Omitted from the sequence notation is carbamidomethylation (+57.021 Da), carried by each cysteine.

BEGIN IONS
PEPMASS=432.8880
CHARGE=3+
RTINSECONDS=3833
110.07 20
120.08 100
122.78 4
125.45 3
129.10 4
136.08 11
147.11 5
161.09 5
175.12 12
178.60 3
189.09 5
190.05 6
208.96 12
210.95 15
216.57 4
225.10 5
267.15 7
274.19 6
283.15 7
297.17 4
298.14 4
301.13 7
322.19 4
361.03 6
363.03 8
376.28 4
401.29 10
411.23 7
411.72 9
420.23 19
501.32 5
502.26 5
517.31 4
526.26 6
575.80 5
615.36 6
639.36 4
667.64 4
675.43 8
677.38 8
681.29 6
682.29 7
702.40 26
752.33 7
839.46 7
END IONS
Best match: FFYHSNQVVR
Confidence: firm, 99%
Elemental formula: C61H85N17O15; Theoretical neutral mass: 1295.6411 Da; Backbone bonds with an ion: 6 of 9; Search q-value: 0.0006; From protein: Acetyl-CoA carboxylase 1 (ACACA, Q13085); Residues: 1137-1146; Organism: Homo sapiens; Observed mass: 1295.642 Da; Cleavage: one end was not made by the enzyme; Order not fixed by the main ion series: F1-Y3, Q7-V8
Identified fragments: imm(H) at 110.07 | imm(F) at 120.08 | imm(Y) at 136.08 | y1 at 175.12 | internal HS at 225.10 | a2 at 267.15 | y2 at 274.19 | b4^2+ at 298.14 | internal YH at 301.13 | y7-H2O^2+ at 411.23 | y7-NH3^2+ at 411.72 | y7^2+ at 420.23 | y4 at 501.32 | y5 at 615.36 | b5 at 682.29 | y6 at 702.40 | y7 at 839.46

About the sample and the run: Sample species: Homo sapiens. Recorded for this sample: material: RNA pull-down eluate; treatment: bait: biotinylated antisense HILPS RNA (control). The digestion used trypsin. Run on Q Exactive, fragmented with HCD.